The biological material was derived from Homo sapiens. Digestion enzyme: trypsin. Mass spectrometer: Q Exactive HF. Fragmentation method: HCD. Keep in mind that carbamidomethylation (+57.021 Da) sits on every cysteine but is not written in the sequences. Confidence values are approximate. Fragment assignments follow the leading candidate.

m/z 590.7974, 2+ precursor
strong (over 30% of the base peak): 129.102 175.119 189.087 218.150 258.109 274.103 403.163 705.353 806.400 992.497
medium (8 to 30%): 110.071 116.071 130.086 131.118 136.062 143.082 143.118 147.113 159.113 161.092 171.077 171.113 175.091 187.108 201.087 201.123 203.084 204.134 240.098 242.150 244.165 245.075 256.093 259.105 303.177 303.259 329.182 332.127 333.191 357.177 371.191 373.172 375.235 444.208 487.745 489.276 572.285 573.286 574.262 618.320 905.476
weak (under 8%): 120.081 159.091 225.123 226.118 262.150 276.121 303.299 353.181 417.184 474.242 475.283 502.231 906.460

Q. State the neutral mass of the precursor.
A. First m/z − 1.00728, then × 2: 1179.580 Da.

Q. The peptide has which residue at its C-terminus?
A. The residue is arginine (R).

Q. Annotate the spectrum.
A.
806.400: y7
258.109: b3-H2O
175.119: y1
992.497: y9
705.353: y6
189.087: b2
161.092: a2
171.077: b2-H2O
905.476: y8
357.177: b4-H2O
618.320: y5
444.208: internal-SENL
489.276: y4
375.235: y3
487.745: y9-H2O^2
262.150: y2
353.181: y6^2
276.121: b3

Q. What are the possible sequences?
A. STSVTSENLSR, confident

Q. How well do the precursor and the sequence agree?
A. Referenced to the computed m/z of 590.7938, the error is +6.0 ppm.